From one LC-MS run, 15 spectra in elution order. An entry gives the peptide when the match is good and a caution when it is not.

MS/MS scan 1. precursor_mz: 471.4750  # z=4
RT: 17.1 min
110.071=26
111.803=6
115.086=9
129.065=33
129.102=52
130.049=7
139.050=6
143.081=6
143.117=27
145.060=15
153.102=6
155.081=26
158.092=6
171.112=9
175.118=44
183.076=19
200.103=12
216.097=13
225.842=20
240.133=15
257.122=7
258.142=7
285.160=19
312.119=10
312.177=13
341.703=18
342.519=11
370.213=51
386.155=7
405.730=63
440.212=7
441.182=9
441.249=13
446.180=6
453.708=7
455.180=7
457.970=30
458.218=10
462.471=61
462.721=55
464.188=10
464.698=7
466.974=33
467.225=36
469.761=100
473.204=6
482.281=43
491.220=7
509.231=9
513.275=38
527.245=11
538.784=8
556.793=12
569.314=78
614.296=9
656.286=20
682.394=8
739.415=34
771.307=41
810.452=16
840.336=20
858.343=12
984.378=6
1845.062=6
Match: [-18.0106]-EAEKSEDSSGAAGLSGLHR (0.70)
Annotation:
175.118 y1
312.177 y2
482.281 y4
569.314 y5
285.160 y5 2+
682.394 y6
341.703 y6 2+
739.415 y7
370.213 y7 2+
810.452 y8
405.730 y8 2+
441.249 y9 2+
469.761 y10 2+
513.275 y11 2+
342.519 y11 3+
556.793 y12 2+
183.076 b2
312.119 b3
440.212 b4
527.245 b5
656.286 b6
771.307 b7
386.155 b7 2+
858.343 b8
158.092 y1-NH3
509.231 b5-H2O
840.336 b8-H2O
464.188 b9-H2O 2+
984.378 b10-H2O
155.081 a2
466.974 parent-H2O 4+
467.225 parent-NH3 4+
115.086 internal AA-CO
129.065 internal GA
143.081 internal AA
143.117 internal GL-CO
145.060 internal SG
171.112 internal GL
200.103 internal GAA
216.097 internal SGA
240.133 internal EK-H2O
257.122 internal GAAG
258.142 internal EK
110.071 imm(H)

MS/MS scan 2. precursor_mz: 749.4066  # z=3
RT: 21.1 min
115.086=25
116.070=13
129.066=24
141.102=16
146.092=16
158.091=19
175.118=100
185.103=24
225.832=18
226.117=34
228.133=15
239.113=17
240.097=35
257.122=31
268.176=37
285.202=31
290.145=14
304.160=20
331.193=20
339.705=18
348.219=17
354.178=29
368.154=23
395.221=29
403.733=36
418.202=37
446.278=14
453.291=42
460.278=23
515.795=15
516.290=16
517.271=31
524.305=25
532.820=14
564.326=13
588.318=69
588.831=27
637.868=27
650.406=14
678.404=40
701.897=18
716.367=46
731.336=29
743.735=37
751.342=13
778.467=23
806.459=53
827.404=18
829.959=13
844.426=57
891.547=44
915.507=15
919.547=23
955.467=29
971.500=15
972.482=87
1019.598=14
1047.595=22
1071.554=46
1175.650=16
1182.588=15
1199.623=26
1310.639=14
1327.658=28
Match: KRPAPQQIQQVQQQAVQN[+0.9840]R (0.98)
Elemental formula: C94H160N34O30
Calculated monoisotopic mass: 2245.2040 Da
Cleavages seen: 15 of 18
Annotation:
175.118 y1
290.145 y2
418.202 y3
517.271 y4
716.367 y6
844.426 y7
972.482 y8
1071.554 y9
1199.623 y10
1327.658 y11
285.202 b2
453.291 b4
678.404 b6
339.705 b6 2+
806.459 b7
403.733 b7 2+
919.547 b8
460.278 b8 2+
1047.595 b9
524.305 b9 2+
1175.650 b10
637.868 b11 2+
701.897 b12 2+
829.959 b14 2+
158.091 y1-NH3
827.404 y7-NH3
955.467 y8-NH3
1182.588 y10-NH3
1310.639 y11-NH3
268.176 b2-NH3
331.193 b6-NH3 2+
395.221 b7-NH3 2+
515.795 b9-NH3 2+
650.406 a6
778.467 a7
891.547 a8
743.735 parent-NH3 3+
226.117 internal PQ
228.133 internal QV
257.122 internal QQ
354.178 internal PQQ

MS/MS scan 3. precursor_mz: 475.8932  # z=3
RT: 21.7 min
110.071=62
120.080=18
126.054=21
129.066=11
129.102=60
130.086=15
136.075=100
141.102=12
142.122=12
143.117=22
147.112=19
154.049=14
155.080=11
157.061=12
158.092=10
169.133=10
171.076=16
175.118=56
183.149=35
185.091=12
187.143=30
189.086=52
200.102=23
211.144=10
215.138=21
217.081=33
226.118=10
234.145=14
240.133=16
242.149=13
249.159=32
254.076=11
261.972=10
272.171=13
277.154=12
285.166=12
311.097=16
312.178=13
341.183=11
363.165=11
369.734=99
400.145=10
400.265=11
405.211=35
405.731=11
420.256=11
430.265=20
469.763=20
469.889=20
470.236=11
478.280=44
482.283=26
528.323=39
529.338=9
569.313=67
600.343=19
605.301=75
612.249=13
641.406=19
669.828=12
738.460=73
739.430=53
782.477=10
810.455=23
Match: SED[-18.0106]SSGAAGLSGLHR (0.35); alternatively SEDS[-18.0106]SGAAGLSGLHR (0.25); alternatively SEDSS[-18.0106]GAAGLSGLHR (0.25)
Annotation, taking the likeliest candidate:
175.118 y1
312.178 y2
482.283 y4
569.313 y5
285.166 y5 2+
739.430 y7
810.455 y8
405.731 y8 2+
469.763 y10 2+
605.301 y13 2+
669.828 y14 2+
217.081 b2
158.092 y1-NH3
189.086 a2
469.889 parent-H2O 3+
200.102 internal GAA
242.149 internal AGL
110.071 imm(H)

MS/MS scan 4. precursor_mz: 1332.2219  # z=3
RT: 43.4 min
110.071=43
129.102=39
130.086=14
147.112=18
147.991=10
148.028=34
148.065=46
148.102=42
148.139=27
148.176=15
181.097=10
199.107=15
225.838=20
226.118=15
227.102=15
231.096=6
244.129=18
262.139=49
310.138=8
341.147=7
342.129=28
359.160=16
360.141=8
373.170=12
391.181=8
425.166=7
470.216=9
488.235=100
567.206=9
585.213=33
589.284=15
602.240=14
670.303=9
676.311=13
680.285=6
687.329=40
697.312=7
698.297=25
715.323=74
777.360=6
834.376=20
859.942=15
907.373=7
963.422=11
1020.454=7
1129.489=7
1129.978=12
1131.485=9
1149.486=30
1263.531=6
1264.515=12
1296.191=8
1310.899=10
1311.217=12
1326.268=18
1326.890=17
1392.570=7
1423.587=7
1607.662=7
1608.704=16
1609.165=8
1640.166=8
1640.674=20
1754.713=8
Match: KDDENIPM[+15.9949]ETEETHLEETTESQQN[+0.9840]GEEGTSTPEDK (0.95)
Elemental formula: C159H248N42O76S
Calculated monoisotopic mass: 3993.6553 Da
Cleavages seen: 17 of 34
Annotation:
147.112 y1
262.139 y2
391.181 y3
488.235 y4
589.284 y5
676.311 y6
777.360 y7
834.376 y8
963.422 y9
1149.486 y11
1264.515 y12
1392.570 y13
1607.662 y15
1640.674 y29 2+
244.129 b2
602.240 b5
715.323 b6
1129.978 b19 2+
1423.587 b24 2+
129.102 y1-H2O
130.086 y1-NH3
373.170 y3-H2O
1131.485 y11-H2O
226.118 b2-H2O
227.102 b2-NH3
341.147 b3-H2O
342.129 b3-NH3
585.213 b5-NH3
697.312 b6-H2O
698.297 b6-NH3
687.329 a6
181.097 internal TP-H2O
199.107 internal TP
231.096 internal ET
360.141 internal ETE
110.071 imm(H)

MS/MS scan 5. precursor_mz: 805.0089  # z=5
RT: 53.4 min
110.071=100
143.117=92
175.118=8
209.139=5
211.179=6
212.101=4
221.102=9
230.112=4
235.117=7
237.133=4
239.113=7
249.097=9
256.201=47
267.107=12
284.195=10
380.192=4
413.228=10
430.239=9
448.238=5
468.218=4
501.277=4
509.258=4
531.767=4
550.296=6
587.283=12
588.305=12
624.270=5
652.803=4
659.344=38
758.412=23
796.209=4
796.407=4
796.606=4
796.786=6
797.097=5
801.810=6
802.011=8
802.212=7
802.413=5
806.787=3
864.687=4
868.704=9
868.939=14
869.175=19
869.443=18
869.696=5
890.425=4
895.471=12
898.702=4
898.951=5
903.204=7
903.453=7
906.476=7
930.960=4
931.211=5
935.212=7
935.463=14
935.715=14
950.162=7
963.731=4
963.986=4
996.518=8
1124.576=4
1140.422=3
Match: [+57.0215]-LIEHPSSSHQMLSEIRPQAIEQVQTQTHVASAPASR (0.30)
Annotation:
175.118 y1
430.239 y4
501.277 y5
588.305 y6
659.344 y7
758.412 y8
895.471 y9
448.238 y9 2+
996.518 y10
1124.576 y11
906.476 y25 3+
950.162 y26 3+
284.195 b2
550.296 b4
587.283 b10 2+
652.803 b11 2+
903.453 y17-NH3 2+
890.425 b8-H2O
143.117 a1
256.201 a2
209.139 internal HV-CO
212.101 internal QT-H2O
221.102 internal TH-H2O
230.112 internal QT
235.117 internal HP
237.133 internal HV
239.113 internal TH
249.097 internal EH-H2O
267.107 internal EH
380.192 internal IEH
468.218 internal TQTH
624.270 internal PSSSHQ
110.071 imm(H)

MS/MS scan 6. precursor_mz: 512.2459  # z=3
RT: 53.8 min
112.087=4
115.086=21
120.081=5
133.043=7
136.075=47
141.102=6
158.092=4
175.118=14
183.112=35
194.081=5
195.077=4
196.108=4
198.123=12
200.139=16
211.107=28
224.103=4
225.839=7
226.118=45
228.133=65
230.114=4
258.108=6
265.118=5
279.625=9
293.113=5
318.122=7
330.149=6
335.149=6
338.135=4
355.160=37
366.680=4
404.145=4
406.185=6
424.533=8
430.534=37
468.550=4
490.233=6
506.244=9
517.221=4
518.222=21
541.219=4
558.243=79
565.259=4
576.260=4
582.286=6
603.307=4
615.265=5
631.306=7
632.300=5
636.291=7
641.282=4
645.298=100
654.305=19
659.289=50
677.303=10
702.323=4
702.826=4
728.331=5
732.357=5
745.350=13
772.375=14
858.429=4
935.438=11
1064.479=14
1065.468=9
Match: LNPQEYLTST[-18.0106]AC[+57.0215]R (0.45); alternatively LNPQEYLTS[-18.0106]TAC[+57.0215]R (0.35); alternatively LNPQEYLT[-18.0106]STAC[+57.0215]R (0.05)
Annotation, taking the likeliest candidate:
175.118 y1
335.149 y2
406.185 y3
576.260 y5
677.303 y6
654.305 y11 2+
228.133 b2
582.286 b5
745.350 b6
858.429 b7
158.092 y1-NH3
318.122 y2-NH3
558.243 y5-H2O
279.625 y5-H2O 2+
659.289 y6-H2O
330.149 y6-H2O 2+
772.375 y7-H2O
935.438 y8-H2O
1064.479 y9-H2O
1065.468 y9-NH3
645.298 y11-H2O 2+
702.323 y12-H2O 2+
211.107 b2-NH3
565.259 b5-NH3
728.331 b6-NH3
200.139 a2
506.244 parent-H2O 3+
198.123 internal PQ-CO
226.118 internal PQ
230.114 internal QE-CO
258.108 internal QE
265.118 internal EY-CO
293.113 internal EY
355.160 internal PQE
518.222 internal PQEY
631.306 internal PQEYL
732.357 internal PQEYLT
112.087 imm(R-NH3)
133.043 imm(C(cam))
136.075 imm(Y)
702.826 y12-H2O 2+ isotope

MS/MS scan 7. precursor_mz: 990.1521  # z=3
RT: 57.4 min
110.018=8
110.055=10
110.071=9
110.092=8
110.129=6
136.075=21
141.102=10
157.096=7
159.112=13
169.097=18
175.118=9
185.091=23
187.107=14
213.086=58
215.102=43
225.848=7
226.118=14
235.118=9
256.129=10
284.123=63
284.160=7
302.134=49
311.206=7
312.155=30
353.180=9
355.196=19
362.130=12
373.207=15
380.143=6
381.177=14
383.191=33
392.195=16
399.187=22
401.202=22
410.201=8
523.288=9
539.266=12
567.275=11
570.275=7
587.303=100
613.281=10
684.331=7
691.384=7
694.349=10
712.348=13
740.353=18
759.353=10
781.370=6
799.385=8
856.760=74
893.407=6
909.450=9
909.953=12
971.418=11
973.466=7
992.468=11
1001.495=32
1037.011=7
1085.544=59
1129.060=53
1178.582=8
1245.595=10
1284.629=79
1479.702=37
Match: VDSVPDVSPAPSPAGIPHGSQTIGN[+0.9840]HFQR (0.98)
Elemental formula: C129H198N38O43
Calculated monoisotopic mass: 2967.4475 Da
Cleavages seen: 14 of 28
Annotation:
175.118 y1
587.303 y4
759.353 y6
1245.595 y11
1479.702 y13
740.353 y13 2+
909.450 y17 2+
1001.495 y19 2+
1037.011 y20 2+
1085.544 y21 2+
1129.060 y22 2+
1178.582 y23 2+
1284.629 y25 2+
215.102 b2
302.134 b3
401.202 b4
613.281 b6
712.348 b7
799.385 b8
570.275 y4-NH3
284.123 b3-H2O
383.191 b4-H2O
781.370 b8-H2O
187.107 a2
373.207 a4
141.102 internal PA-CO
157.096 internal SP-CO
169.097 internal PA
185.091 internal SP
213.086 internal PD
226.118 internal PAG
235.118 internal PH
256.129 internal SPA
284.160 internal SVP
312.155 internal VPD
353.180 internal SPAP
355.196 internal VSPA
399.187 internal DSVP
410.201 internal PSPAG
523.288 internal PSPAGI
567.275 internal PDVSPA
110.071 imm(H)
909.953 y17 2+ isotope

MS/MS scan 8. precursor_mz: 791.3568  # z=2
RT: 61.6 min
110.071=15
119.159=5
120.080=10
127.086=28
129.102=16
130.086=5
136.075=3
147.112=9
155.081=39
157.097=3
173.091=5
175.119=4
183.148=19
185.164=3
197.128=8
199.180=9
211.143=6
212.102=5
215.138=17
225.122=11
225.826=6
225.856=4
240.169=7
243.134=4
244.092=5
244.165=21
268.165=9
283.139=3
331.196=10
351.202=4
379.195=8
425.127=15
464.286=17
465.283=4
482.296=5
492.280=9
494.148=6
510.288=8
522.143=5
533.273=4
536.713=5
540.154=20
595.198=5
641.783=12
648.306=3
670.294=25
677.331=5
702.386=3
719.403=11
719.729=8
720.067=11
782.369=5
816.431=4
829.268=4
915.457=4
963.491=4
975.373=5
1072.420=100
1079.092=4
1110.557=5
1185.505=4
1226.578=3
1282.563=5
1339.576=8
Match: ELGPLPD[-18.0106]DDDMASPK (0.30); alternatively ELGPLPDD[-18.0106]DDMASPK (0.30); alternatively ELGPLPDDD[-18.0106]DMASPK (0.30); alternatively ELGPLPDDDD[-18.0106]MASPK (0.05)
Annotation, taking the likeliest candidate:
147.112 y1
244.165 y2
331.196 y3
533.273 y5
648.306 y6
975.373 y9
1072.420 y10
536.713 y10 2+
1185.505 y11
1282.563 y12
641.783 y12 2+
1339.576 y13
670.294 y13 2+
243.134 b2
510.288 b5
129.102 y1-H2O
130.086 y1-NH3
225.122 b2-H2O
379.195 b4-H2O
492.280 b5-H2O
215.138 a2
482.296 a5
127.086 internal GP-CO
155.081 internal GP
183.148 internal PL-CO
211.143 internal PL
268.165 internal LGP
425.127 internal PD[-18.0106]DD
540.154 internal PD[-18.0106]DDD

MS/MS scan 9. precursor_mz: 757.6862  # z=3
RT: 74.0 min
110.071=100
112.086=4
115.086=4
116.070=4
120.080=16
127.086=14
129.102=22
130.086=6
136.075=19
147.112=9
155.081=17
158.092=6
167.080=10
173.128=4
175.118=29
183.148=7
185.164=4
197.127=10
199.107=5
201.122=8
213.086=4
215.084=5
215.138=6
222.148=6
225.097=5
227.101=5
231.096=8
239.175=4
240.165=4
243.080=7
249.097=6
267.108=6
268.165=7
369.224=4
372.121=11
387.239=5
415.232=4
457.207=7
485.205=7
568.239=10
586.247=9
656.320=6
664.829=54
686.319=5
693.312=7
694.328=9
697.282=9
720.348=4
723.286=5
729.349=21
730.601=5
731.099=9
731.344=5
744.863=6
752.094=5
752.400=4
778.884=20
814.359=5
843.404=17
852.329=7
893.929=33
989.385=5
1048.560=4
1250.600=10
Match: [-18.0106]-EMEITEVEPPGRLDSSTQDR (0.40)
Annotation:
175.118 y1
693.312 y6
664.829 y12 2+
729.349 y13 2+
778.884 y14 2+
843.404 y15 2+
893.929 y16 2+
243.080 b2
372.121 b3
485.205 b4
586.247 b5
814.359 b7
158.092 y1-NH3
656.320 y12-NH3 2+
720.348 y13-H2O 2+
568.239 b5-H2O
697.282 b6-H2O
215.084 a2
457.207 a4
112.086 imm(R-NH3)

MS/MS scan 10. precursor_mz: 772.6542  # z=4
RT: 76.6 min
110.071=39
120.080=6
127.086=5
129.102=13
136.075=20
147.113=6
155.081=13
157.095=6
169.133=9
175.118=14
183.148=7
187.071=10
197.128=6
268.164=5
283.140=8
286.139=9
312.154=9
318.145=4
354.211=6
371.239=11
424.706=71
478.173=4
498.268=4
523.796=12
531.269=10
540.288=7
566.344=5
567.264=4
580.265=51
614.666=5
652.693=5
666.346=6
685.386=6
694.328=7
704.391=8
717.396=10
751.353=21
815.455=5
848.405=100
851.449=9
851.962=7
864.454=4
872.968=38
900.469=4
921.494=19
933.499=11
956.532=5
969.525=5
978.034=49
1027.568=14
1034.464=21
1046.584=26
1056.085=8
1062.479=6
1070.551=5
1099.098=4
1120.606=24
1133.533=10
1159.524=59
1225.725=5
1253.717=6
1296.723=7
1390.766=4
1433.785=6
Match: [+43.0058]-RKPDGTTTLGLLHPVDPIVGEPGYC[+57.0215]PVR (0.35); alternatively RK[+43.0058]PDGTTTLGLLHPVDPIVGEPGYC[+57.0215]PVR (0.15)
Annotation, taking the likeliest candidate:
175.118 y1
371.239 y3
531.269 y4
694.328 y5
751.353 y6
848.405 y7
424.706 y7 2+
1034.464 y9
1133.533 y10
567.264 y10 2+
540.288 b4
1070.551 b10
1296.723 b12
1433.785 b13
717.396 b13 2+
815.455 b15 2+
872.968 b16 2+
921.494 b17 2+
614.666 b17 3+
978.034 b18 2+
1027.568 b19 2+
685.386 b19 3+
1056.085 b20 2+
704.391 b20 3+
1120.606 b21 2+
354.211 y3-NH3
498.268 b9-H2O 2+
864.454 b16-NH3 2+
969.525 b18-NH3 2+
127.086 internal PG-CO
129.102 internal VG-CO
155.081 internal PG
157.095 internal VG
169.133 internal PV-CO
187.071 internal GE
197.128 internal PV
286.139 internal VGE
312.154 internal PVD
318.145 internal PGY
478.173 internal PGYC[+57.0215]
110.071 imm(H)
136.075 imm(Y)

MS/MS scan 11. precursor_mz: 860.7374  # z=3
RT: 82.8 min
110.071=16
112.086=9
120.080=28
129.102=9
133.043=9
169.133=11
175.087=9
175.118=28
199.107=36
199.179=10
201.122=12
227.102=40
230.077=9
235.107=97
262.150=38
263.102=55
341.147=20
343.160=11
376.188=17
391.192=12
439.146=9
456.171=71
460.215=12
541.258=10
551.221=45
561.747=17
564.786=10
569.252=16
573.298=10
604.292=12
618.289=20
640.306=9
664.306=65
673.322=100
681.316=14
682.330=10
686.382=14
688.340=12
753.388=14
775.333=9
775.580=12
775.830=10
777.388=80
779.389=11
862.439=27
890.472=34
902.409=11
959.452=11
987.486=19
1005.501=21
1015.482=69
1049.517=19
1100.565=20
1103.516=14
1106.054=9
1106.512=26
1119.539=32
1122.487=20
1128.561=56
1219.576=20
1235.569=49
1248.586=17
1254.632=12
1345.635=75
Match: DFLSC[+57.0215]RP[+15.9949]TEIPENDILLC[+57.0215]ESR (0.70)
Annotation:
175.118 y1
262.150 y2
391.192 y3
551.221 y4
664.306 y5
777.388 y6
890.472 y7
1005.501 y8
1119.539 y9
1248.586 y10
1345.635 y11
673.322 y11 2+
263.102 b2
376.188 b3
1122.487 b9
561.747 b9 2+
1235.569 b10
618.289 b10 2+
902.409 b15 2+
987.486 y8-H2O
235.107 a2
199.107 internal PE-CO
201.122 internal LS
227.102 internal PE
230.077 internal ND
341.147 internal PEN
343.160 internal NDI
456.171 internal PEND
569.252 internal PENDI
112.086 imm(R-NH3)
120.080 imm(F)
133.043 imm(C(cam))

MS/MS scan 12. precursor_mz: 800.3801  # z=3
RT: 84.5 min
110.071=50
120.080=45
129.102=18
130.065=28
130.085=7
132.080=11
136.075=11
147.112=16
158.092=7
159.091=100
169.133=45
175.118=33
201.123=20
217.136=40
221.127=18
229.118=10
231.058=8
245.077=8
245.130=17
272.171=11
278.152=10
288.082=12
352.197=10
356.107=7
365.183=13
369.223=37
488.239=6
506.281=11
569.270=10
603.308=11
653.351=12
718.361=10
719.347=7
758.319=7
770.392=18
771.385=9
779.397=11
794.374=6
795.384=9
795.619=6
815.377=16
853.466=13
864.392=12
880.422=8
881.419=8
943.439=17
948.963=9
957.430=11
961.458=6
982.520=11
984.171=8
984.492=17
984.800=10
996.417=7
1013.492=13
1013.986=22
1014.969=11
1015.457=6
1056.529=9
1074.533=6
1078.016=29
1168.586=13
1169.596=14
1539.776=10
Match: no reliable match

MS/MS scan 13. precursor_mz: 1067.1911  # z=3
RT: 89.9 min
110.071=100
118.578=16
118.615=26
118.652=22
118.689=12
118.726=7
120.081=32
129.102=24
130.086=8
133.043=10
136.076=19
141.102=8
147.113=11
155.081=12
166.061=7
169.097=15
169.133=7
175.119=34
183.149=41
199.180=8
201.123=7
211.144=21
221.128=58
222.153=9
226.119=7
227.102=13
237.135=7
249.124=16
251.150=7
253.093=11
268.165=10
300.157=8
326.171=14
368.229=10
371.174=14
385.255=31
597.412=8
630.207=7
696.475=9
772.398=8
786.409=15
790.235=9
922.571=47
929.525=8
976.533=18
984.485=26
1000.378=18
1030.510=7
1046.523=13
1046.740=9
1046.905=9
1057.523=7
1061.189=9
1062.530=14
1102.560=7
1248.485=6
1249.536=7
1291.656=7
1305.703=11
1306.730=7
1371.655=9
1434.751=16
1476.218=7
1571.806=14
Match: TFPLC[+57.0215]FDDHDPAVIHEN[-17.0265]ASQPEVLVPIR (0.25); alternatively TFPLC[+57.0215]FDDHDPAVIHENASQ[-17.0265]PEVLVPIR (0.10)
Annotation, taking the likeliest candidate:
175.119 y1
385.255 y3
597.412 y5
696.475 y6
922.571 y8
1305.703 y12
1434.751 y13
1571.806 y14
786.409 y14 2+
976.533 y18 2+
1102.560 y20 2+
1476.218 y26 2+
984.485 y26 3+
249.124 b2
1248.485 b10
368.229 y3-NH3
221.128 a2
1061.189 parent-H2O 3+
141.102 internal PA-CO
169.097 internal PA
183.149 internal PL-CO
211.144 internal PL
226.119 internal QP
227.102 internal PE
251.150 internal IH
253.093 internal DH
268.165 internal PAV
326.171 internal PEV
371.174 internal PLC[+57.0215]
110.071 imm(H)
120.081 imm(F)
133.043 imm(C(cam))

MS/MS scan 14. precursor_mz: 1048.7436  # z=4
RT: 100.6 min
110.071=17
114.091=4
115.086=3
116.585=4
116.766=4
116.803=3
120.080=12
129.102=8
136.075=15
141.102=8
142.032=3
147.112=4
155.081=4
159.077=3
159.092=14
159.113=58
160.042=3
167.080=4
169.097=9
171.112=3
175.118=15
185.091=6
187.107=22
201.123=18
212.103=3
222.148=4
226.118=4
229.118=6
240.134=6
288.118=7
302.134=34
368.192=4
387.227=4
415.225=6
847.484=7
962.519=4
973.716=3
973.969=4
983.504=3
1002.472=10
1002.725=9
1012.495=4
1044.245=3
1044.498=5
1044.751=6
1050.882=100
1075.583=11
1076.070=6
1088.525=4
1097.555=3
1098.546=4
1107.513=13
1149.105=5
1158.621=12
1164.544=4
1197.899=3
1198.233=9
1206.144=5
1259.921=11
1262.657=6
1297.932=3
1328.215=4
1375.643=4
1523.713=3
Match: SVDLGEDNVTEQTNHIIIPSYASWFDYNC[+57.0215]IH[+57.0215]VIER (0.30); alternatively SVDLGEDNVTEQTNHIIIPSYASWFDYNC[+57.0215]IHVIE[+57.0215]R (0.05)
Annotation, taking the likeliest candidate:
175.118 y1
983.504 y7
1097.555 y8
1375.643 y10
1107.513 y17 2+
1088.525 y26 3+
1197.899 y29 3+
1259.921 y31 3+
187.107 b2
302.134 b3
415.225 b4
169.097 b2-H2O
159.113 a2
1044.245 parent-H2O 4+
1044.498 parent-NH3 4+
159.077 internal AS
167.080 internal PS-H2O
171.112 internal LG
185.091 internal PS
201.123 internal VT
229.118 internal DL
110.071 imm(H)
120.080 imm(F)
136.075 imm(Y)
159.092 imm(W)
1044.751 parent-NH3 4+ isotope
1198.233 y29 3+ isotope

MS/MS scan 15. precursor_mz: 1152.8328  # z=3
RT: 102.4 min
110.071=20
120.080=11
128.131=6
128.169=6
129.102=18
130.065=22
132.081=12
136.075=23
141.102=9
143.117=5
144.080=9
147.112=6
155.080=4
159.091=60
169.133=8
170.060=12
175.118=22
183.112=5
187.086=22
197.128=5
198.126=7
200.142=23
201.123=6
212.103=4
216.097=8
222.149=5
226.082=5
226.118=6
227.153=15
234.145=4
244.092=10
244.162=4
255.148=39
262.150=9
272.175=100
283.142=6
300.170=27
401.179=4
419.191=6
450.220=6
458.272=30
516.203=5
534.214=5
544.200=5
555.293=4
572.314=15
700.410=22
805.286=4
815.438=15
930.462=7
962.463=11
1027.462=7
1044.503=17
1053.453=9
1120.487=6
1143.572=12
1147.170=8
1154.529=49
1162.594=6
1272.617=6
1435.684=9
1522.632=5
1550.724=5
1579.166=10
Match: WILDTD[-18.0106]TFNEWMNEEDYEVNDDKNPVSR (0.20); alternatively WILD[-18.0106]TDTFNEWMNEEDYEVNDDKNPVSR (0.20); alternatively WILDTDT[-18.0106]FNEWMNEEDYEVNDDKNPVSR (0.15); alternatively WILDT[-18.0106]DTFNEWMNEEDYEVNDDKNPVSR (0.15)
Annotation, taking the likeliest candidate:
175.118 y1
262.150 y2
458.272 y4
572.314 y5
700.410 y6
815.438 y7
930.462 y8
1044.503 y9
1143.572 y10
1272.617 y11
1435.684 y12
1120.487 y18 2+
1522.632 y25 2+
1579.166 y26 2+
300.170 b2
555.293 y5-NH3
272.175 a2
1147.170 parent-NH3 3+
169.133 internal PV-CO
197.128 internal PV
212.103 internal NP
216.097 internal NE-CO
226.082 internal NE-H2O
244.092 internal NE
120.080 imm(F)
136.075 imm(Y)
159.091 imm(W)

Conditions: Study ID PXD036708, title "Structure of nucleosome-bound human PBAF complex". Organism of origin: Homo sapiens. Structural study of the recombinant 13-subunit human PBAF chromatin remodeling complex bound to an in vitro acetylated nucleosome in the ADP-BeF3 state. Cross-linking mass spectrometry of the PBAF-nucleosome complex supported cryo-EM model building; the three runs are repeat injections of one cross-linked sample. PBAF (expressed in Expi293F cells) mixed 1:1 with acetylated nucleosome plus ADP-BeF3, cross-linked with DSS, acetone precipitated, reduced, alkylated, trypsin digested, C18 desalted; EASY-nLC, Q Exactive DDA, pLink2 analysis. Experimental condition: strain: Expi293F; material: purified recombinant PBAF complex bound to acetylated nucleosome; treatment: DSS cross-linking with ADP-BeF3. Digestion was done with trypsin. Spectra were recorded on Q Exactive using HCD fragmentation.